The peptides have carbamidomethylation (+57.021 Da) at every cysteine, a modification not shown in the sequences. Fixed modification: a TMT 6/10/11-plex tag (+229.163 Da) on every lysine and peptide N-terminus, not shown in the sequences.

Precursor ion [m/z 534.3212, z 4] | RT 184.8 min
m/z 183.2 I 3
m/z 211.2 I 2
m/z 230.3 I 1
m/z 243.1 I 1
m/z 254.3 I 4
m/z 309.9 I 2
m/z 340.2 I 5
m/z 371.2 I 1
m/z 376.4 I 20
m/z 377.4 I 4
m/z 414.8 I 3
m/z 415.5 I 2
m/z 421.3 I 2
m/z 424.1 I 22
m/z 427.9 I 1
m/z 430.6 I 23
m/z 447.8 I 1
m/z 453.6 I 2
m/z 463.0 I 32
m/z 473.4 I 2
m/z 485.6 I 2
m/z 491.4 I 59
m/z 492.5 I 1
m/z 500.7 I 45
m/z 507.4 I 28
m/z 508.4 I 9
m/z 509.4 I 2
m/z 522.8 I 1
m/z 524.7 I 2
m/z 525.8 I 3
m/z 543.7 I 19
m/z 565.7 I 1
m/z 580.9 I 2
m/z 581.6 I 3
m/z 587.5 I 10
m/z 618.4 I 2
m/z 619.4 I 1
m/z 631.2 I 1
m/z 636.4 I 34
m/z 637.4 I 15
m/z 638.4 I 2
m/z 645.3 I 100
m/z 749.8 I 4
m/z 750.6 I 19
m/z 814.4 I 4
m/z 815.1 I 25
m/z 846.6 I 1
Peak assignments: y1 at 376.4, y2 at 507.4, y2^2 at 254.3, y3 at 636.4, y5^2 at 424.1, b9^2 at 645.3, b9^3 at 430.6, b10^3 at 463.0, b11^3 at 500.7, b12^2 at 814.4, b12^3 at 543.7, y3-H2O at 618.4, y2 iso1 at 508.4, y3-H2O iso1 at 619.4, y3 iso1 at 637.4
Interpretation: FGILHLHLQPLEMK
Conf.: 99%
PTMs: only the fixed ones; Formula: C95[13C]8H166N22[15N]2O22S; Calculated mass: 2133.2538 Da; Precursor mass error: +0.9 ppm; Share of listed intensity explained: 68%; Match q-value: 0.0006; Species: Homo sapiens; Residues whose order the peaks leave open: F1-Q9

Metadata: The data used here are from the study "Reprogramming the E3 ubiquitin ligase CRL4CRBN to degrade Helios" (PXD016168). Species: Homo sapiens. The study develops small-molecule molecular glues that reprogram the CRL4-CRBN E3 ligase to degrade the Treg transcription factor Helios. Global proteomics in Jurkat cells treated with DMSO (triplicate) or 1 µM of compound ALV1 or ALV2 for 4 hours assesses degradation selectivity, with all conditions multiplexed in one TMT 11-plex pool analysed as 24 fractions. Sample details: run type: fraction series; strain: Jurkat; material: cells; health: T-cell acute lymphoblastic leukemia cell line; time: 4 hours; tmt channels: vehicle (DMSO) x3, ALV1 1 µM, ALV2 1 µM; fraction: 16. Peptides were produced with trypsin as the protease. Fragmentation by CID; spectra measured on Orbitrap Fusion Lumos. Expect fragment mass errors of up to 0.5 m/z.